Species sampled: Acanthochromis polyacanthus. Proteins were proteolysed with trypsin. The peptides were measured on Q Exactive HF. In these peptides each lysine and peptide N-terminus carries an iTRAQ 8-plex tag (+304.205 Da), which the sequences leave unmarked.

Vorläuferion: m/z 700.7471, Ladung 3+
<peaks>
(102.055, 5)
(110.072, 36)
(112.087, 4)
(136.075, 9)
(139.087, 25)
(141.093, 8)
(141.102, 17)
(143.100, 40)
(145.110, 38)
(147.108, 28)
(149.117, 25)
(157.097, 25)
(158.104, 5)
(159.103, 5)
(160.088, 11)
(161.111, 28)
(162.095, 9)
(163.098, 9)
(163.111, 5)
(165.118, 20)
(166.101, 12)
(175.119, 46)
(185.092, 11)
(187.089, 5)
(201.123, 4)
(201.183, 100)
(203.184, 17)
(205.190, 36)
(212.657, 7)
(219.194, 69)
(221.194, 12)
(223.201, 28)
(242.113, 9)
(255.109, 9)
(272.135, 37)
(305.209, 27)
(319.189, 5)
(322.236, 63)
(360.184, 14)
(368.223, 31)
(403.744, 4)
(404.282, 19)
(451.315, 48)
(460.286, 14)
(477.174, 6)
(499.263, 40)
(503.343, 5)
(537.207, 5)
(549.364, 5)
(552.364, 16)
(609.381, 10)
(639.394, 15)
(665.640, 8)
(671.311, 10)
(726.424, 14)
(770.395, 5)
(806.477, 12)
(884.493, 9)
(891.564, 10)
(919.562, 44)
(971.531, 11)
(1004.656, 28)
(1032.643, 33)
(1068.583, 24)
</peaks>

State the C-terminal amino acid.
Lysine, written K.

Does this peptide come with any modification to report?
Negative.

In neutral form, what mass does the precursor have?
2099.219 Da [(m/z − 1.00728) × 3].

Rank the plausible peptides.
RPTFLIPSGTSSTK
Estimated probability: 99%

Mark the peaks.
{"imm R-NH3": 112.087, "intact tag": 305.209, "b4++": 403.744, "y1": 451.315, "b5++": 460.286, "y2": 552.364, "y3": 639.394, "y4": 726.424, "b4": 806.477, "y6": 884.493, "a5": 891.564, "b5": 919.562, "y7": 971.531, "a6": 1004.656, "b6": 1032.643, "y8": 1068.583}

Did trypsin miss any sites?
Missed cleavages: none.

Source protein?
Neuronal cell adhesion molecule (A0A3Q1FCB3), residues 252 to 265 (other genes whose proteins hold it: 4).

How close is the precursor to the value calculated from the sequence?
m/z calculated: 700.7473. Resulting error: -0.3 ppm.

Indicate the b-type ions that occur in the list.
b4, b5 and b6.